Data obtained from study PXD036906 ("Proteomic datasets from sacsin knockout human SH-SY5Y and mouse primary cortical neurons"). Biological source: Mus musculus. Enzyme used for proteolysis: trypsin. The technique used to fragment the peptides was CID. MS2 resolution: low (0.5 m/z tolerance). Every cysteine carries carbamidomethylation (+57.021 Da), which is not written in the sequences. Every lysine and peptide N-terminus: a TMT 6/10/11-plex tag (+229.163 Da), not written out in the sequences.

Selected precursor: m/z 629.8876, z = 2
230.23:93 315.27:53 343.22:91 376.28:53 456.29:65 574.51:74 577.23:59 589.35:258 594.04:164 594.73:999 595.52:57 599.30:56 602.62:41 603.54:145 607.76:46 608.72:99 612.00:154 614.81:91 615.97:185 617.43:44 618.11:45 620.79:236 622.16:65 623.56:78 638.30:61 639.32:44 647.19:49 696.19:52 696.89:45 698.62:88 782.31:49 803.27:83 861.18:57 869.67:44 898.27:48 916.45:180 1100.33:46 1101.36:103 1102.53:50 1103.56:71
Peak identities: 230.23: y5-H2O++, 343.22: b1, 456.29: b2, 620.79: parent-H2O++, 647.19: y7, 803.27: y9, 916.45: y10
Proposed peptides: {"ILGVGISTGGR": 0.99}
Chemical formula: C52[13C]4H100N15[15N]O16; Theoretical neutral mass: 1257.7608 Da; Mass error: -0.1 ppm; Matched intensity: 18%; Bonds covered: 3 of 10; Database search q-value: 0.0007; Measured neutral mass: 1257.761 Da